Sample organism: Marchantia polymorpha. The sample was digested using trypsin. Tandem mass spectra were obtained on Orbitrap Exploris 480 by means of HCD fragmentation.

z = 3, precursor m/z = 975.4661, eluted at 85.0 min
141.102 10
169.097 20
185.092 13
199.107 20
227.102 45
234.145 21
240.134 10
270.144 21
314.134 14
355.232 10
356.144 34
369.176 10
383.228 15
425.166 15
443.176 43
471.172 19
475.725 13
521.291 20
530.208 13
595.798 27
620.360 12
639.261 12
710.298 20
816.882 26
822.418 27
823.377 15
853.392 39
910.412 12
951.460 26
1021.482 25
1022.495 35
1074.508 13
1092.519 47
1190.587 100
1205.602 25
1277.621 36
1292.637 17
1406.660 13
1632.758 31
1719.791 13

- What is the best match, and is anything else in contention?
  TPALPEDEPAAISPEESPAAESDVSSISK
ID confidence: 99%

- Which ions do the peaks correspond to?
  234.145 is y2 | 521.291 is y5 | 620.360 is y6 | 822.418 is y8 | 951.460 is y9 | 1022.495 is y10 | 1190.587 is y12 | 595.798 is y12++ | 1277.621 is y13 | 1406.660 is y14 | 1632.758 is y16 | 816.882 is y16++ | 1719.791 is y17 | 199.107 is b2 | 270.144 is b3 | 383.228 is b4 | 853.392 is b8 | 1021.482 is b10 | 1092.519 is b11 | 1205.602 is b12 | 1292.637 is b13 | 1074.508 is b11-H2O | 355.232 is a4 | 141.102 is internal-PA-CO | 169.097 is internal-PA | 185.092 is internal-SP | 227.102 is internal-PE | 240.134 is internal-PAA | 314.134 is internal-SPE | 356.144 is internal-PEE | 369.176 is internal-EPAA | 443.176 is internal-SPEE | 471.172 is internal-PEDE | 639.261 is internal-PEDEPA

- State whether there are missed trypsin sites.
  It has none.